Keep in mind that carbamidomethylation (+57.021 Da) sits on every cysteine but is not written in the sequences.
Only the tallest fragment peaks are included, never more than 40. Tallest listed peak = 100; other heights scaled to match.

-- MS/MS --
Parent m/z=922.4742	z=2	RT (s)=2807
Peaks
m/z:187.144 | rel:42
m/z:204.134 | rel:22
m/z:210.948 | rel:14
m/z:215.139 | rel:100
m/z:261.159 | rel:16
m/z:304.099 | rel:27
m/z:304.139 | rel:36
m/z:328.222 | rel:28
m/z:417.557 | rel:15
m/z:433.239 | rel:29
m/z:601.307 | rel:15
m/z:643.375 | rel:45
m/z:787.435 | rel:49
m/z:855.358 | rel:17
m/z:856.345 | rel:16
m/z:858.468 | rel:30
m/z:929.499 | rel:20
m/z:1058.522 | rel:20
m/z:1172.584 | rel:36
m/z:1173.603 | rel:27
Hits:
  TLLTGDAGGEAAGSPLTQGK: high, 99%
Modified residues: none; Elemental formula: C77H130N22O30; Theoretical neutral mass: 1842.9323 Da; Error: +0.8 ppm; Backbone bonds with an ion: 10 of 19; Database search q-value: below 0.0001; Order taken from the database: T1-L2, T4-D6, G8-E10, G13-S14, P15-L16, T17-Q18, G19-K20
Marked peaks: 187.144: a2; 204.134: y2; 215.139: b2; 328.222: b3; 433.239: y4; 601.307: b6; 643.375: y6; 787.435: y8; 858.468: y9; 929.499: y10; 1172.584: y13

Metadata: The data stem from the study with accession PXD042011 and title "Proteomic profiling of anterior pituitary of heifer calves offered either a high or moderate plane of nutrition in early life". Origin (species): Bos taurus. Proteins were proteolysed with trypsin. Mass spectrometer Q Exactive HF, fragmentation HCD.